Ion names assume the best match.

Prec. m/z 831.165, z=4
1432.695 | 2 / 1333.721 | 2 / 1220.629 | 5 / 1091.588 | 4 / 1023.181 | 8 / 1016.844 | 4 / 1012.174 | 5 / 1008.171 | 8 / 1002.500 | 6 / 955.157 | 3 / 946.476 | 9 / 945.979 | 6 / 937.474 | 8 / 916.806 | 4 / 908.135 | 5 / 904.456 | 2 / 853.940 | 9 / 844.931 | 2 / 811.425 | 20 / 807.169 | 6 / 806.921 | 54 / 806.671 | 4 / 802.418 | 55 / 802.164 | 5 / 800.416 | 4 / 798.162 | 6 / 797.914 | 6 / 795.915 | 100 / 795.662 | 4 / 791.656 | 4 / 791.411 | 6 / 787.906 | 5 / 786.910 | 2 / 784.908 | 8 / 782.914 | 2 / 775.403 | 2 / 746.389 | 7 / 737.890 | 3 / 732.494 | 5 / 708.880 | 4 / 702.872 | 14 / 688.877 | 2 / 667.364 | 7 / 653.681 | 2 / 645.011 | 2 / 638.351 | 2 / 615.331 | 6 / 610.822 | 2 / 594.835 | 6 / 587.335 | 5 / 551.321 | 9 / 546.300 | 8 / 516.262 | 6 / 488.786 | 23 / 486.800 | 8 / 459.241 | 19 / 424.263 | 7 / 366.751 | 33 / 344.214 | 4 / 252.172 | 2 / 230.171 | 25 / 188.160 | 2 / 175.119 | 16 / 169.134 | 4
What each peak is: y1 at 175.119, y4 at 732.494, y4(2+) at 366.751, y5(2+) at 424.263, y6(2+) at 488.786, y7 at 1091.588, y7(2+) at 546.300, y8 at 1220.629, y8(2+) at 610.822, y9 at 1333.721, y9(2+) at 667.364, b1 at 344.214, b2 at 459.241, b3 at 516.262, b4 at 615.331, b5(2+) at 486.800, b6(2+) at 551.321, b7(2+) at 594.835, b8(2+) at 638.351, b9(2+) at 702.872, b10(2+) at 746.389, b12(2+) at 853.940, b13(2+) at 904.456, y10-H3PO4(2+) at 708.880, b11-H2O(2+) at 787.906, b12-H2O(2+) at 844.931, b14-H3PO4(2+) at 945.979, a4 at 587.335, p-H3PO4(4+) at 806.671, whole tag at 230.171, b14-H3PO4(2+) 13C at 946.476
Peptide: [+229.1629]-NDGVK[+229.1629]ESSESTNTT[+79.9663]IEDEDTK[+229.1629]VR
Estimated confidence: leaning
Alternative assignments: [+229.1629]-NDGVK[+229.1629]ESSEST[+79.9663]NTTIEDEDTK[+229.1629]VR - doubtful
Protein: Calcium/calmodulin-dependent protein kinase type II subunit alpha (Camk2a, P11798)

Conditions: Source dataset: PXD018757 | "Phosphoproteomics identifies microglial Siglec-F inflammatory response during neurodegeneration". The sample is from Mus musculus. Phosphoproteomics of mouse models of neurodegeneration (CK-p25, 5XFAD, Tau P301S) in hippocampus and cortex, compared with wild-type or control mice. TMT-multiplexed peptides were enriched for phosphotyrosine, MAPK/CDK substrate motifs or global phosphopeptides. The proteins had been digested by trypsin. Which fragmentation method? HCD.